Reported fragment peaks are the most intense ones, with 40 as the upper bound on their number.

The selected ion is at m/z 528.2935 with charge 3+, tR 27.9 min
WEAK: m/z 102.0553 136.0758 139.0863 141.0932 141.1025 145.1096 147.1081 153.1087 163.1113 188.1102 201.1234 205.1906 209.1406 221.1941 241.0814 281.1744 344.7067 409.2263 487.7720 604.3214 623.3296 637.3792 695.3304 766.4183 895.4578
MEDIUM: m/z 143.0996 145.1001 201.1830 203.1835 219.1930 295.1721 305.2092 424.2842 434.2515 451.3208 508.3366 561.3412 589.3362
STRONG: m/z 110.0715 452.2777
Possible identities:
1. [iTRAQ8plex]-FHVEEEGK[iTRAQ8plex] (99%)
PTMs: an iTRAQ 8-plex tag on the N-terminus and an iTRAQ 8-plex tag on K8
Monoisotopic mass: 1581.8612 Da
Mass error: -1.6 ppm
Bonds covered: 6 of 7
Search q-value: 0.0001
Observed mass: 1581.859 Da
Peak annotations: 110.0715 [H immonium]; 452.2777 [b1]; 295.1721 [b2^2]; 589.3362 [b2]; 424.2842 [a1]; 508.3366 [y2]; 305.2092 [cleaved tag]; 561.3412 [a2]; 102.0553 [E immonium]; 409.2263 [b4^2]; 637.3792 [y3]; 895.4578 [y5]; 344.7067 [b3^2]; 766.4183 [y4]

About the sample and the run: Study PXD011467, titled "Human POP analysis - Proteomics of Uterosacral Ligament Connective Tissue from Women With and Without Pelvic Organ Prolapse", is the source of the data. This sample is of Homo sapiens origin. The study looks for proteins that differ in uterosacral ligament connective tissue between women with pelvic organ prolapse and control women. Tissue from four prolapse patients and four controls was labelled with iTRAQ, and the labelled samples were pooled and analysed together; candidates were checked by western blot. Sample details: material: uterosacral ligament connective tissue. Enzymatic digestion was performed using trypsin. MS used: Q Exactive.